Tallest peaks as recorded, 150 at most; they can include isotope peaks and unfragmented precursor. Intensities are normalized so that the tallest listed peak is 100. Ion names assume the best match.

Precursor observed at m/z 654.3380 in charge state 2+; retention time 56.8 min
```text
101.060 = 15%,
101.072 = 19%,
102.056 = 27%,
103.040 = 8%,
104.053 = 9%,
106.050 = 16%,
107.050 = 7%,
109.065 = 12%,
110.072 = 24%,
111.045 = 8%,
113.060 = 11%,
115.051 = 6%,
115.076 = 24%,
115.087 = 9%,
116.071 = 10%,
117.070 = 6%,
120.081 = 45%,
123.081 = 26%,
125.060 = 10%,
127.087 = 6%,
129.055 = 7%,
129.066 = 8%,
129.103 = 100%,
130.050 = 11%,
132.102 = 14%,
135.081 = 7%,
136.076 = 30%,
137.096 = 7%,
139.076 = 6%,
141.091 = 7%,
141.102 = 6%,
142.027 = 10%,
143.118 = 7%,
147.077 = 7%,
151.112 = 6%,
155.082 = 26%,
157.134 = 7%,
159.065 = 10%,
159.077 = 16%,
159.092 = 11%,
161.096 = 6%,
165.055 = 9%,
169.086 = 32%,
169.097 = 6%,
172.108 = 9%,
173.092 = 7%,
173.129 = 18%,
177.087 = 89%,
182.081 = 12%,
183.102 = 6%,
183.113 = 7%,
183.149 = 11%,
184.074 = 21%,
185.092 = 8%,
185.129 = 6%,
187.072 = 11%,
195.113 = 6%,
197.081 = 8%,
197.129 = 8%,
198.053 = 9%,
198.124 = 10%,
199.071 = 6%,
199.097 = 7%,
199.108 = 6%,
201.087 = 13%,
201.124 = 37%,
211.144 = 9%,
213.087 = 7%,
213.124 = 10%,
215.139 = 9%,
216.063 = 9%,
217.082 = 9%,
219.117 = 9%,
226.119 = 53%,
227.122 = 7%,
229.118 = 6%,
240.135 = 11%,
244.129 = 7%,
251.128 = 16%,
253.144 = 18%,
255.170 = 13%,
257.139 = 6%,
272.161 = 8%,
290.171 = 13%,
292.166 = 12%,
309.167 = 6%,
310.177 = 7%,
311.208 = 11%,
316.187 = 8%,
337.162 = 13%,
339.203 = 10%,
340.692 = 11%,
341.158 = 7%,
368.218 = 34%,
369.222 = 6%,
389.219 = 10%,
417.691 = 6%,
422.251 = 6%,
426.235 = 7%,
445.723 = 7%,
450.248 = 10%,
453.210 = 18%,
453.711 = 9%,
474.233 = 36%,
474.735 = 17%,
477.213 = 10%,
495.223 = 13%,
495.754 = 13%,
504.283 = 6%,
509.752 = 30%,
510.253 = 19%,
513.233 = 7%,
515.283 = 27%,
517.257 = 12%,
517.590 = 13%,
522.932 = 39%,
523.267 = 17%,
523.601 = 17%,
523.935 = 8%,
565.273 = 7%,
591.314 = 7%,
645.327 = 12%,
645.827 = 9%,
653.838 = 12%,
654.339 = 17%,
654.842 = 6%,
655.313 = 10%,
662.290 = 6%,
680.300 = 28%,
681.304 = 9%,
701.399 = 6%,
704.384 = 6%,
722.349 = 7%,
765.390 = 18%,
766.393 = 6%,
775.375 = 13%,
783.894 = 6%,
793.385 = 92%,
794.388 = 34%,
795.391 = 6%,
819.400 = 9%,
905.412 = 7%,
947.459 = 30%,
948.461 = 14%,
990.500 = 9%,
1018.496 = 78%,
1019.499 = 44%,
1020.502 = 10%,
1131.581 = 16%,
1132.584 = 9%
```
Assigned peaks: 177.087 -> y2 +SA | 290.171 -> y3 +L | 515.283 -> y6 +PGA | 337.162 -> b4 | 450.248 -> b5 +L | 565.273 -> b6 +D | 680.300 -> b7 +D | 793.385 -> b8 +L | 445.723 -> b9(2+) +P | 947.459 -> b10 +G | 474.233 -> b10(2+) | 1018.496 -> b11 +A | 509.752 -> b11(2+) | 1131.581 -> b12 +L | 159.077 -> y2-H2O | 272.161 -> y3-H2O | 662.290 -> b7-H2O | 775.375 -> b8-H2O | 115.087 -> a2 | 172.108 -> a3 | 309.167 -> a4 | 422.251 -> a5 | 765.390 -> a8 | 990.500 -> a11 | 645.327 -> precursor-H2O(2+) | 226.119 -> int PGA | 339.203 -> int LPGA | 426.235 -> int PGALS | 110.072 -> immonium H | 227.122 -> int PGA+i | 474.735 -> b10(2+)+i | 510.253 -> b11(2+)+i | 645.827 -> precursor-H2O(2+)+i | 681.304 -> b7+i | 766.393 -> a8+i | 794.388 -> b8+i | 795.391 -> b8+2i | 948.461 -> b10+i | 1019.499 -> b11+i | 1020.502 -> b11+2i | 1132.584 -> b12+i
Best match: AAGHLDDLPGALSA 99%
Chemical formula: C56H90N16O20; Calculated mass: 1306.6517 Da; Mass error: +7.4 ppm; Bonds covered: 9 of 13; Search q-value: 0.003; Precursor neutral mass: 1306.661 Da

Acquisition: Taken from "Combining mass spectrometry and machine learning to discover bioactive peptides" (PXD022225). Source organism: Mus musculus. Sample conditions: material: brain; strain: C57BL/KS; genotype: Lepr db/+; health: lean control; time: age 15 weeks. Digestion protocol: none (no protease). The method of fragmentation was HCD.